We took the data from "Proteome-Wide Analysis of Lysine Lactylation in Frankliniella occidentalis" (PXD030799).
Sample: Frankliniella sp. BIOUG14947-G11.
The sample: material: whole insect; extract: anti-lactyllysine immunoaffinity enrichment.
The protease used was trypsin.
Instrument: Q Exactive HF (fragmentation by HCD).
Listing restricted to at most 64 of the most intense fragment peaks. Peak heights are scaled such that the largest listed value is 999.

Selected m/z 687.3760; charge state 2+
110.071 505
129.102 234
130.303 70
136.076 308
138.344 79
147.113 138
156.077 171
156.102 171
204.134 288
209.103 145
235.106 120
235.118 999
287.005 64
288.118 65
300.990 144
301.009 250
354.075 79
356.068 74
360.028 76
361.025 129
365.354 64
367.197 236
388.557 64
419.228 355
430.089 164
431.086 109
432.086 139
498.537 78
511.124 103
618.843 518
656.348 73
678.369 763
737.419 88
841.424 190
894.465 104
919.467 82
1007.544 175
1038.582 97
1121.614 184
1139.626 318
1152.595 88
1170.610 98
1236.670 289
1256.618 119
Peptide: HPTK(+72.02)TLSGIYGK [0.80]
Neutral mass: 1372.737 Da
Fragment assignments: 110.071 immonium H, 129.102 y1-H2O+, 136.076 immonium Y, 147.113 y1+, 204.134 y2+, 235.118 b2+, 367.197 y3+, 419.228 b7++, 618.843 y11++, 678.369 p-H2O++, 737.419 y7+, 894.465 b8+, 1007.544 b9+, 1038.582 y9+, 1121.614 y10-H2O+, 1139.626 y10+, 1152.595 b10-H2O+, 1170.610 b10+, 1236.670 y11+